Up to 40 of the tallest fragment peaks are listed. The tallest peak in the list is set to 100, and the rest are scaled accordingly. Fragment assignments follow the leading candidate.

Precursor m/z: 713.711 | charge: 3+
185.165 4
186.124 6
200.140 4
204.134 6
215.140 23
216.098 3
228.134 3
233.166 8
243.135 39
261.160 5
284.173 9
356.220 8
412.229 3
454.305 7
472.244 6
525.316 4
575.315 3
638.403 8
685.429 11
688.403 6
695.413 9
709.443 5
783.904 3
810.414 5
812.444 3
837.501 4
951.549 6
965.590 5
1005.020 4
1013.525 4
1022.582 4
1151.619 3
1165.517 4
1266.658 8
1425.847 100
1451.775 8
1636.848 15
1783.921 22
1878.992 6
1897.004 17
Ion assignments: 284.173 is y2 +HK; 412.229 is y3 +Q; 525.316 is y4 +L; 638.403 is y5 +L; 709.443 is y6 +A; 837.501 is y7 +Q; 951.549 is y8 +N; 1022.582 is y9 +A; 1151.619 is y10 +E; 1266.658 is y11 +D; 1451.775 is y13 +GK; 1636.848 is y15 +AN; 1783.921 is y16 +F; 1897.004 is y17 +L; 1013.525 is y18++ +E; 243.135 is b2 +IE; 356.220 is b3 +L; 810.414 is y15-NH3++; 1878.992 is y17-H2O; 1005.020 is y18-NH3++; 215.140 is a2; 186.124 is internal GK; 233.166 is internal LF-CO; 261.160 is internal LF
Putative peptide: IELFANGKDEANQALLQHK
Conf.: high
Elemental formula: C94H151N27O30 | Monoisotopic mass: 2138.1120 Da | Bond coverage: 15 of 18 | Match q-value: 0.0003 | Observed mass: 2138.111 Da | Residues the ladder does not order: A5-N6, G7-K8, H18-K19

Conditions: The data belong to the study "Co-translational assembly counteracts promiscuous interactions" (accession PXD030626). Source species: Saccharomyces cerevisiae. Sample details: material: affinity pull-down eluate. Protease: trypsin. Data were collected on Orbitrap Fusion Lumos. Peaks come from MaxQuant's processed lists, in which most multiply charged fragments are given as 1+.